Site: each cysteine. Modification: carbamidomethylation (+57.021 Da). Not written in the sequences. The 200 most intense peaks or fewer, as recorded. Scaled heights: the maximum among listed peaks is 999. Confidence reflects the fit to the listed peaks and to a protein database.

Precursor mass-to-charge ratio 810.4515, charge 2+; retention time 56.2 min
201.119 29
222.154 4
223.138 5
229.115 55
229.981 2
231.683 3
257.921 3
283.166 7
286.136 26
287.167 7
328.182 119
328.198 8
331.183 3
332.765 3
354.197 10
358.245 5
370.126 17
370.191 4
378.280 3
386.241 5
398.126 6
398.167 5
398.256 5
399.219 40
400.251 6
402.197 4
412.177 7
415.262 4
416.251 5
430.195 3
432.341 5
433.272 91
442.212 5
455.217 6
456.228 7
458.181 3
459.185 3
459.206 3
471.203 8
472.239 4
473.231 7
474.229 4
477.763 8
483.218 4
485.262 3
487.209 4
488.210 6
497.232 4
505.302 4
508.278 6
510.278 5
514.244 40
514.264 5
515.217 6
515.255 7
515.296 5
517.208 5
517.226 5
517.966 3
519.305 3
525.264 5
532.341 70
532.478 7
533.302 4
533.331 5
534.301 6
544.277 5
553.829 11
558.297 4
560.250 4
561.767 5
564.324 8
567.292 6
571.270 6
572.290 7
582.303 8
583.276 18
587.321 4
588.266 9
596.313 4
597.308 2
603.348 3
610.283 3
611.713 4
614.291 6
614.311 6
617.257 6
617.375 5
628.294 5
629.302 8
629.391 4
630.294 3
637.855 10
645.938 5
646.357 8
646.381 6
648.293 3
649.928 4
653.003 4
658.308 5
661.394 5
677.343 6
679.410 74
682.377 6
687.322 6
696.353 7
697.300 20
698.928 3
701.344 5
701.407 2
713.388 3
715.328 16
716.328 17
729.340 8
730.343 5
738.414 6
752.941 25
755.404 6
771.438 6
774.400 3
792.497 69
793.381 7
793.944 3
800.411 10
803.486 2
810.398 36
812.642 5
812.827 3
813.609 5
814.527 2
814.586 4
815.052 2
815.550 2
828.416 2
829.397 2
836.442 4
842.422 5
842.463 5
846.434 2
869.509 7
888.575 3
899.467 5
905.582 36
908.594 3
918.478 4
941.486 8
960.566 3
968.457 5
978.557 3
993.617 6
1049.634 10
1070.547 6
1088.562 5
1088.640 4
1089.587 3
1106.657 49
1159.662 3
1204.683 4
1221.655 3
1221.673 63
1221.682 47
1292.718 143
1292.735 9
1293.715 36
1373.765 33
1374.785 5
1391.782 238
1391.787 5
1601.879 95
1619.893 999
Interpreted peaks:
433.272	y4
532.341	y5 +V
679.410	y6 +F
792.497	y7 +L
905.582	y8 +I
1049.634	y10 +GS
1106.657	y11 +G
553.829	y11++
1221.682	y12 +D
1292.718	y13 +A
1391.782	y14 +V
752.941	y15++ +I
229.115	b2 +DI
328.182	b3 +V
399.219	b4 +A
514.244	b5 +D
571.270	b6 +G
628.294	b7 +G
715.328	b8 +S
828.416	b9 +I
941.486	b10 +L
1088.562	b11 +F
358.245	y3-H2O
415.262	y4-H2O
416.251	y4-NH3
661.394	y6-H2O
1088.640	y11-H2O
637.855	y13-H2O++
1373.765	y14-H2O
610.283	b7-H2O
697.300	b8-H2O
1070.547	b11-H2O
201.119	a2
687.322	a8
800.411	a9
1619.893	precursor
286.136	internal VAD
287.167	internal GTK
1293.715	y13 13C
Match: DIVADGGSILFVGTKK [0.99]
PTMs: none | Chemical formula: C73H122N18O23 | Monoisotopic mass: 1618.8930 Da | Share of listed intensity explained: 74% | Specificity: one end was not made by the enzyme

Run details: Enzyme used for proteolysis: trypsin.